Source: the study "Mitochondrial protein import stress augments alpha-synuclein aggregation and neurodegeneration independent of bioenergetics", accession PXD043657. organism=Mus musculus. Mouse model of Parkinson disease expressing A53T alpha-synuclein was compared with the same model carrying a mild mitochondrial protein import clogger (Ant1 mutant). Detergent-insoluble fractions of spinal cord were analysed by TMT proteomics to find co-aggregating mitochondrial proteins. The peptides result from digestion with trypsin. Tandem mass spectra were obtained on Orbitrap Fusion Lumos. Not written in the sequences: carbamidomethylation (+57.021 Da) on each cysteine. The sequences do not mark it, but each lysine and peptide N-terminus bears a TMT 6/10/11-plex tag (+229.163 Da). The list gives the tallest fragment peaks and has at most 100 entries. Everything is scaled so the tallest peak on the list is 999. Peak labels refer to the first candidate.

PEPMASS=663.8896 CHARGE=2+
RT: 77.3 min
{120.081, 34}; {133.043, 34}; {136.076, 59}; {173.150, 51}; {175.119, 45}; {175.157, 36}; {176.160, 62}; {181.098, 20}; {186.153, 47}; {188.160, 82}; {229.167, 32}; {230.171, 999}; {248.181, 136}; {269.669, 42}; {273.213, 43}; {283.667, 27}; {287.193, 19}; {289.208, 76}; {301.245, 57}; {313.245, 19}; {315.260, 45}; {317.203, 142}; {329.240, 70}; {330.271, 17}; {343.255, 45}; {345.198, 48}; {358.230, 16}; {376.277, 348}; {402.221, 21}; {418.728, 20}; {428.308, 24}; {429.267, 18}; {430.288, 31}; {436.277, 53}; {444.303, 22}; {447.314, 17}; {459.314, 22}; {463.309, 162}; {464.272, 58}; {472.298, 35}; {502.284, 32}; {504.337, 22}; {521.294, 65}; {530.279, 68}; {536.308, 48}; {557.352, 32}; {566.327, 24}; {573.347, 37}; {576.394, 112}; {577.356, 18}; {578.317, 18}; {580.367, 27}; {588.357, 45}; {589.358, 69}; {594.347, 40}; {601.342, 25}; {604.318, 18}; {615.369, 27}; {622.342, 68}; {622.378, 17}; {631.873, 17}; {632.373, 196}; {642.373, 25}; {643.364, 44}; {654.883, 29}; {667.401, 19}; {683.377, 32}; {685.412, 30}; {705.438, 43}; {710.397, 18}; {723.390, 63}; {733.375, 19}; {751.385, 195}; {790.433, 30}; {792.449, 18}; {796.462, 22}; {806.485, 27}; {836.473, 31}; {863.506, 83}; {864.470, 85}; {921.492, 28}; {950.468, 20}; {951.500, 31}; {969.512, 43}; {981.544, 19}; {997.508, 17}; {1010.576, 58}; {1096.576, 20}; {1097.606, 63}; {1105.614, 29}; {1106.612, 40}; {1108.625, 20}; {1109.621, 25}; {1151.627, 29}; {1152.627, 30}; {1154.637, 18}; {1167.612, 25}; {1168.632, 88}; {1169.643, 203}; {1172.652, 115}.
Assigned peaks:
ion	m/z
tag ion	230.171
y1+	376.277
b5+	751.385
y2+	463.309
b1+	317.203
y3+	576.394
b6+	864.470
y6+	863.506
a1+	289.208
b4+	622.342
b3+	521.294
a5+	723.390
b2+	464.272
y7+	1010.576
a2+	436.277
y4+	705.438
a4+	594.347
immonium F	120.081
b7+	951.500
a6+	836.473
prec-H2O++	654.883
y5+	806.485
b5-H2O+	733.375
Proposed sequence: SFGTELSK (confidence 99%)
Modifications: only the fixed ones
Chemical formula: C54[13C]8H101N11[15N]2O18
Mass error: +3.8 ppm
Matched intensity: 48%
Backbone bonds with an ion: 7 of 7
Observed mass: 1325.765 Da
Cleavage: one end was not made by the enzyme
Order not fixed by the main ion series: none